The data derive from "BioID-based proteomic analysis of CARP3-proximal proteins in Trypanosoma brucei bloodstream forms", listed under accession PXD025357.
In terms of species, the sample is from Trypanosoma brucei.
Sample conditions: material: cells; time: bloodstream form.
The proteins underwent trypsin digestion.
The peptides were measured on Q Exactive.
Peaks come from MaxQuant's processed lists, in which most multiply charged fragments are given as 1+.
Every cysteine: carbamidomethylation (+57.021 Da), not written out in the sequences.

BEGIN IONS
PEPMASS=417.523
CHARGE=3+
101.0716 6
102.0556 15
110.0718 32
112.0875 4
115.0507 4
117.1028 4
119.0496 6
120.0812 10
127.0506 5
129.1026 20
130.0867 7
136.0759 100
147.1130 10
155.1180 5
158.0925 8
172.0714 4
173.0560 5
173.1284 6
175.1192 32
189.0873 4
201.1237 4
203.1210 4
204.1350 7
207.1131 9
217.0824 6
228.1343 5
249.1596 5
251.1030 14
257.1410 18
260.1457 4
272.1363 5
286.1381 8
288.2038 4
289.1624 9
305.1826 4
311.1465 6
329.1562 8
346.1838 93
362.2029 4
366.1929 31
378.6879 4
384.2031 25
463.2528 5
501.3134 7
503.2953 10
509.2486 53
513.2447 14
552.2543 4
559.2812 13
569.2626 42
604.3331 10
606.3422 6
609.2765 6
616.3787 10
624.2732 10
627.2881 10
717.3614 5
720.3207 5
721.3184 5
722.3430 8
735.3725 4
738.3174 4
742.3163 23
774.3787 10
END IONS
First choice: HFVEGGDYGNR (0.99)
Mods: none; Cleavages seen: 7 of 10; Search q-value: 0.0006; Observed mass: 1249.547 Da
What each peak is: 175.12 [y_1], 289.16 [y_2], 346.18 [y_3], 509.25 [y_4], 624.27 [y_5], 738.32 [y_7], 384.20 [b_3], 513.24 [b_4], 627.29 [b_6], 742.32 [b_7], 158.09 [y_1-NH3], 272.14 [y_2-NH3], 329.16 [y_3-NH3], 366.19 [b_3-H2O], 552.25 [b_5-H2O], 609.28 [b_6-H2O], 257.14 [a_2], 115.05 [int(GG)], 172.07 [int(GN)], 173.06 [int(GD)], 286.14 [int(VEG)], 102.06 [imm(E)], 110.07 [imm(H)], 112.09 [imm(R-NH3)], 120.08 [imm(F)], 136.08 [imm(Y)]